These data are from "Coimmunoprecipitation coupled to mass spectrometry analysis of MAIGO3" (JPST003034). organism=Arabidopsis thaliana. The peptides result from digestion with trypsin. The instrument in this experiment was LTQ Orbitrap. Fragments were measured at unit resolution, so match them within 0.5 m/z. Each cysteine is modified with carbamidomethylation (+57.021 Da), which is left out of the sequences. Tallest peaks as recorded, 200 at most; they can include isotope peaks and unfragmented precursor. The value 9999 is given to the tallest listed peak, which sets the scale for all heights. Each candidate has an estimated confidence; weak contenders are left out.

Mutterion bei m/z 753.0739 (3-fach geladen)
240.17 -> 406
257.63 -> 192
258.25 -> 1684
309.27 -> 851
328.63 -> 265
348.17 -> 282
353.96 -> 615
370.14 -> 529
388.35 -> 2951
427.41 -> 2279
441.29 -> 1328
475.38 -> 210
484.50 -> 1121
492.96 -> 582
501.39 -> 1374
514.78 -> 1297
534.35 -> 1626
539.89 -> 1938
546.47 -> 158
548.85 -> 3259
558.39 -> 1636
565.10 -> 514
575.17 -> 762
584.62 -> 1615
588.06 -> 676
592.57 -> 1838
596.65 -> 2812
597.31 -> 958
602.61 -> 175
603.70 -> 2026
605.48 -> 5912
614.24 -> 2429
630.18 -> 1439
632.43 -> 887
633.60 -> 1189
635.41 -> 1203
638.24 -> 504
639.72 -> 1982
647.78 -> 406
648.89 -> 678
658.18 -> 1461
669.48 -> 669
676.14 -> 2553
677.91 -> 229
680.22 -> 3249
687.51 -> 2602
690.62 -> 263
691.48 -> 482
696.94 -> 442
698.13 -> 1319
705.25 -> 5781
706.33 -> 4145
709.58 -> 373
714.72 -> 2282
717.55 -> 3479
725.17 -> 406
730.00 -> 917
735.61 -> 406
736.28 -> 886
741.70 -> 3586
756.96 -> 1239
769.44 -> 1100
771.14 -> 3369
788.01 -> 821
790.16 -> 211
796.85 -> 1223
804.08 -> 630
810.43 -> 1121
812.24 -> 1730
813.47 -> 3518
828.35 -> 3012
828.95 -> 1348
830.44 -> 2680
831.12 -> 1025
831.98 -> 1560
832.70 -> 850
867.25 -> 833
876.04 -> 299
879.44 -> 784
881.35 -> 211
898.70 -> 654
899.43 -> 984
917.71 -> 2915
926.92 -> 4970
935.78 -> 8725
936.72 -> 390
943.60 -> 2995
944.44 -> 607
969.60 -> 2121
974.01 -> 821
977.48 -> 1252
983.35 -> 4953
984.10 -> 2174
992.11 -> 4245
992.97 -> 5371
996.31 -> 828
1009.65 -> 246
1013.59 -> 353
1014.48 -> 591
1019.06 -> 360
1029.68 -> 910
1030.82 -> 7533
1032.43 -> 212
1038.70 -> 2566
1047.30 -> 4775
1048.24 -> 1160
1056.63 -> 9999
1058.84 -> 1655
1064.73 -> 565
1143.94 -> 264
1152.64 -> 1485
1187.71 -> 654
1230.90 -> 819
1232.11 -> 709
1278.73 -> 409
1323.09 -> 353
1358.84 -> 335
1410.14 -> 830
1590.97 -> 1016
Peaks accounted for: y3 388.35, y4 501.39, y5 602.61, y6 717.55, y7 830.44, y8 943.60, y9 1030.82, y10 1143.94, y11 1230.90, y12 1358.84, y12^2+ 680.22, y18^2+ 1064.73, b7 899.43, b10^2+ 614.24, b12^2+ 714.72, b13^2+ 771.14, b14^2+ 828.35, b16^2+ 935.78, b17^2+ 992.11, y2-NH3 258.25, y9-NH3 1013.59, b8-H2O 1009.65, b9-H2O^2+ 548.85, b10-H2O^2+ 605.48, b11-H2O^2+ 648.89, b17-H2O^2+ 983.35, b18-H2O^2+ 1047.30, b5 or b11^2+ 658.18, y8 isotope 944.44
Interpretation: EERDQLQQSLSLIDTLLQK (99%)
Chemical formula: C96H165N27O35; Matched intensity: 38%; Cleavages seen: 12 of 18; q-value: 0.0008; Neutral mass: 2256.200 Da